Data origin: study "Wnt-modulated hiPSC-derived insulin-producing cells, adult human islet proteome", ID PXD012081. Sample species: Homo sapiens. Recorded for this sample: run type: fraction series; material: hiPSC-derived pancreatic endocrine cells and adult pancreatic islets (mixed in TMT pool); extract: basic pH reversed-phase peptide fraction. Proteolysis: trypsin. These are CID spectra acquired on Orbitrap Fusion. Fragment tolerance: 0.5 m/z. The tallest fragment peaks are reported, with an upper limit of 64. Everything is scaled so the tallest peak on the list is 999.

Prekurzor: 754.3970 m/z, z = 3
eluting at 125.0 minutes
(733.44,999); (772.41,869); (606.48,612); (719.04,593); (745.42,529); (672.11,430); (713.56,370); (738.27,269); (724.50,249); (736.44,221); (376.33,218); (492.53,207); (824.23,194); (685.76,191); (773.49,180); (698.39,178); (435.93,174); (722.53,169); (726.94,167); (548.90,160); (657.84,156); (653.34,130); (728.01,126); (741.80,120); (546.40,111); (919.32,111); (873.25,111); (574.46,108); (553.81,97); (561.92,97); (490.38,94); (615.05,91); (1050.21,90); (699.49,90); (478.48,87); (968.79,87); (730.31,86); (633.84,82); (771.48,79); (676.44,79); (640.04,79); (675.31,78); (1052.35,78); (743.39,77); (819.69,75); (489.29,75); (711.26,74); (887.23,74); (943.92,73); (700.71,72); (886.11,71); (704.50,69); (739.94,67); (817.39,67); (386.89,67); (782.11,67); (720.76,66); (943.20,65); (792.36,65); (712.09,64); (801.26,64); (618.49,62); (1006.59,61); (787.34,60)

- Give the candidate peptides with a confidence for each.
  (tmt)-AAVM(ox)HDILDMM(ox)PEGIK(tmt) (highly likely); or (tmt)-AAVM(ox)HDILDM(ox)MPEGIK(tmt) (less likely)
The peaks do not settle the modification site.

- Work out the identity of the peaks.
  y1 376.33 | y2 489.29 | y3 546.40 | y4 675.31 | y5 772.41 | y5 2+ 386.89 | y6 919.32 | y9 2+ 640.04 | b4 618.49 | b6 2+ 435.93 | b7 2+ 492.53 | b9 2+ 606.48 | b10 2+ 672.11 | b11 2+ 745.42 | y8-H2O 2+ 574.46 | b11-H2O 2+ 736.44 | b8 2+ or y12 3+ 548.90 | y5 M+1 773.49